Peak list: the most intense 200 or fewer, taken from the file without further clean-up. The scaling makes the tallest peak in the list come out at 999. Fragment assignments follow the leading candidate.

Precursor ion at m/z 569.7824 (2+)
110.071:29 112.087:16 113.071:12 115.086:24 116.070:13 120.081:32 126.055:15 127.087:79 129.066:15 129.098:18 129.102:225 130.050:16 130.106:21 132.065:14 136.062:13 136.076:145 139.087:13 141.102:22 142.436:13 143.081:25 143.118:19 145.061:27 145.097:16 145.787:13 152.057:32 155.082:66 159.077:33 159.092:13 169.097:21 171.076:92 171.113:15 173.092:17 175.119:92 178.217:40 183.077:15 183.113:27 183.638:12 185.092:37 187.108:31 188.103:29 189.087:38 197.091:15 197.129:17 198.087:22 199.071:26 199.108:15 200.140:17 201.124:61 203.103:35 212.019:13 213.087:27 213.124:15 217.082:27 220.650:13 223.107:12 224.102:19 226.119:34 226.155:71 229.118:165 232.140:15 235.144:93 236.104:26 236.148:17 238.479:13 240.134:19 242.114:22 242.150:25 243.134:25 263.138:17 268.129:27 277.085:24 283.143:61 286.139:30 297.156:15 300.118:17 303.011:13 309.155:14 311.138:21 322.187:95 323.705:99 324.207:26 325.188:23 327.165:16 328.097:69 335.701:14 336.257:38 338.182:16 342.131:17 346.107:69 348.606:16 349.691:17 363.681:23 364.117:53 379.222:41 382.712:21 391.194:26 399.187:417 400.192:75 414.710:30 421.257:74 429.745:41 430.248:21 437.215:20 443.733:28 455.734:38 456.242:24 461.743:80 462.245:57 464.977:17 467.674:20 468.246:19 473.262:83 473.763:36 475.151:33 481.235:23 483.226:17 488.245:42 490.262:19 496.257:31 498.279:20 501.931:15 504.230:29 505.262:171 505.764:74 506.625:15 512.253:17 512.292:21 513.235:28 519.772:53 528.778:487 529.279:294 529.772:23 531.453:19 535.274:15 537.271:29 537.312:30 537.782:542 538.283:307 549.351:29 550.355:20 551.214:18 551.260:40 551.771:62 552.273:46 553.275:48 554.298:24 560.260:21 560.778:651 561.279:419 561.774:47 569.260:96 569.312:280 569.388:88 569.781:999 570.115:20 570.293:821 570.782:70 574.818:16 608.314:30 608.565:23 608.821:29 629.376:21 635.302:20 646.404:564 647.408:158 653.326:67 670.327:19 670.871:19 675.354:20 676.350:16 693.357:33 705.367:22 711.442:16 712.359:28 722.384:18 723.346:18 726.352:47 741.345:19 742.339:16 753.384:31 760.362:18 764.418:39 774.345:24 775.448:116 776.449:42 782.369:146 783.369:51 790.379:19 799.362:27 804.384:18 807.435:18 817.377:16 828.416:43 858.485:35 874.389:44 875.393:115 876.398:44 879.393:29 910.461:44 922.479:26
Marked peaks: 175.119 (y1); 322.187 (y2); 421.257 (y3); 549.351 (y4); 646.404 (y5); 323.705 (y5^2+); 775.448 (y6); 922.479 (y7); 461.743 (y7^2+); 505.262 (y8^2+); 217.082 (b2); 364.117 (b3); 817.377 (b7); 629.376 (y5-NH3); 379.222 (y6-H2O^2+); 858.485 (y7-CH4SO); 429.745 (y7-CH4SO^2+); 473.262 (y8-CH4SO^2+); 496.257 (y8-H2O^2+); 199.071 (b2-H2O); 300.118 (b3-CH4SO); 346.107 (b3-H2O); 475.151 (b4-H2O); 799.362 (b7-H2O); 189.087 (a2); 537.782 (p-CH4SO^2+); 560.778 (p-H2O^2+); 569.781 (p^2+); 112.087 (immonium R-NH3); 120.081 (immonium F); 324.207 (y5^2+ 13C); 430.248 (y7-CH4SO^2+ 13C); 462.245 (y7^2+ 13C); 473.763 (y8-CH4SO^2+ 13C); 505.764 (y8^2+ 13C); 538.283 (p-CH4SO^2+ 13C); 550.355 (y4 13C); 561.279 (p-H2O^2+ 13C); 647.408 (y5 13C); 776.449 (y6 13C)
First choice: ESM(+15.99)EPKVFR (very high)
Mods: oxidation on M3; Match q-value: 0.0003; Protein's organism: Homo sapiens; Measured neutral mass: 1137.550 Da; Residues the ladder does not order: none

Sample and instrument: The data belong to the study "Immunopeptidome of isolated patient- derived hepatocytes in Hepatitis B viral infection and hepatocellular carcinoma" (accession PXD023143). In terms of species, the sample is from Homo sapiens. Peptides analyzed as is, no protease digest. Fragmentation: HCD; instrument: Orbitrap Fusion Lumos.